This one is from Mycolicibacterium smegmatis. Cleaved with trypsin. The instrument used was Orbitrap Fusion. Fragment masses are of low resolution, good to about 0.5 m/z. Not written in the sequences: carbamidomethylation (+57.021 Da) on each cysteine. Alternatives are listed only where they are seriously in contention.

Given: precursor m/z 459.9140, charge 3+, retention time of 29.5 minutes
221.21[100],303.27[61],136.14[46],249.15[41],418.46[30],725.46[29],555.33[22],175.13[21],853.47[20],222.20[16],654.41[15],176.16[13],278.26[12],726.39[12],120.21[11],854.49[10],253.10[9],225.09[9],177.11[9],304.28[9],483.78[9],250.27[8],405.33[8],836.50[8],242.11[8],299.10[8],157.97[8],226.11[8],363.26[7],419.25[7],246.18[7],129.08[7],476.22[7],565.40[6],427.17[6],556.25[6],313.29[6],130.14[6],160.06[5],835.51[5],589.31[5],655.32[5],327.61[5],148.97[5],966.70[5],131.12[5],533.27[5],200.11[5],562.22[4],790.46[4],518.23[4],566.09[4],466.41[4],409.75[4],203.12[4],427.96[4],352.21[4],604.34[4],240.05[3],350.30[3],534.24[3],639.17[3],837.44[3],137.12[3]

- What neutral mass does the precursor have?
  1376.720 Da [(m/z − 1.00728) × 3].

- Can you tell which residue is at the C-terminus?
  The residue is arginine (R).

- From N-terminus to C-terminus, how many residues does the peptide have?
  Its length is 11 residues.

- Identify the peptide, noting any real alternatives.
  TFYLQAVHDKR
Posterior probability: 0.99

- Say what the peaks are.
  immonium F at 120.21, immonium Y at 136.14, y(1) at 175.13, a(2) at 221.21, b(2) at 249.15, y(4)++ at 278.26, y(2) at 303.27, y(3) or y(7)-H2O++ at 418.46, y(7)++ at 427.17, y(8)++ at 483.78, y(4) at 555.33, y(4) 13C at 556.25, y(9)++ at 565.40, y(5) at 654.41, y(5) 13C at 655.32, y(6) at 725.46, y(6) 13C at 726.39, y(7)-H2O at 835.51, y(7)-NH3 at 836.50, y(7)-NH3 13C at 837.44, y(7) at 853.47, y(7) 13C at 854.49, y(8) at 966.70